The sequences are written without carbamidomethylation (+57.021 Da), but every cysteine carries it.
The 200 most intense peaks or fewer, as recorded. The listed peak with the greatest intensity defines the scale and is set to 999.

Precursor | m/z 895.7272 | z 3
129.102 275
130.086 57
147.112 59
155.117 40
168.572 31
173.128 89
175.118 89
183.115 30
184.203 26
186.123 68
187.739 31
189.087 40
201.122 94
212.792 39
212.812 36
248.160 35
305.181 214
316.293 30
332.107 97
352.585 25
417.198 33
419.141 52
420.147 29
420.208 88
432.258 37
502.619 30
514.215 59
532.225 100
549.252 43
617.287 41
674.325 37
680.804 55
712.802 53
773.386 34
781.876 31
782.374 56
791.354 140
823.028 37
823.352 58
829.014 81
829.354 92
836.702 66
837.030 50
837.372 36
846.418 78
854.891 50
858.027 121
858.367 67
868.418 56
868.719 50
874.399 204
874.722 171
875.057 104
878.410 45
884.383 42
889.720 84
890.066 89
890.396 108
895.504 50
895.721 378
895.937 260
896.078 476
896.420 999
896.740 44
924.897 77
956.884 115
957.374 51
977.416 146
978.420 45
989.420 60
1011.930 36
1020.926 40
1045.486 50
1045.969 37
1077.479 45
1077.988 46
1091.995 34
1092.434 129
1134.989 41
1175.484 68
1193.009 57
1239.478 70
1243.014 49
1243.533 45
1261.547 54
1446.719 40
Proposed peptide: LSTDDLKTEEEGKM[Oxidation]DGEGNAEDGTK
Est. probability: 0.99
Modified residues: oxidation on M14
Elemental formula: C106H173N29O50S
Monoisotopic mass: 2684.1607 Da
Error: -0.3 ppm
Explained intensity: 46%
Source protein: Sodium channel regulatory subunit beta-2 (Scn2b, Q56A07)
Protein positions: 191-215
Precursor neutral mass: 2684.160 Da
Residues whose order the peaks leave open: T3-D4, T8-E11, G12-K13, G16-E17, G18-A20
Peaks accounted for:
895.721 prec 3+
129.102 y1-H2O
305.181 y3
874.399 prec-CH4SO 3+
977.416 y10
791.354 y8
1092.434 y11
858.027 y24 3+
956.884 y18 2+
532.225 b5
332.107 int(TDD)
201.122 b2
173.128 a2
420.208 y4
889.720 prec-H2O 3+
1239.478 y12
186.123 int(GK)
1175.484 y12-CH4SO
858.367 y24 3+ isotope
514.215 b5-H2O
147.112 y1
130.086 y1-NH3
680.804 y14-CH4SO 2+
712.802 y14 2+
419.141 int(STDD)
854.891 b15 2+
1243.014 y23 2+
1077.988 y20 2+ isotope
978.420 y10 isotope
1077.479 y20 2+
549.252 y5
1134.989 y21 2+
189.087 int(ST)
1020.926 y19 2+
1011.930 y19-H2O 2+
248.160 y2
417.198 b4
183.115 b2-H2O
420.147 int(STDD) isotope

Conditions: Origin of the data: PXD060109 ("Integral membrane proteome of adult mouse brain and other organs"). Sample species: Mus musculus. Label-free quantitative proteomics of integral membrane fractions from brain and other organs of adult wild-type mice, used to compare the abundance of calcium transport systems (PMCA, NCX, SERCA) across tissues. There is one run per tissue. The sample: genotype: wild type; material: forebrain; extract: integral membrane fraction (carbonate-extracted); time: adult. The enzyme used for digestion was trypsin.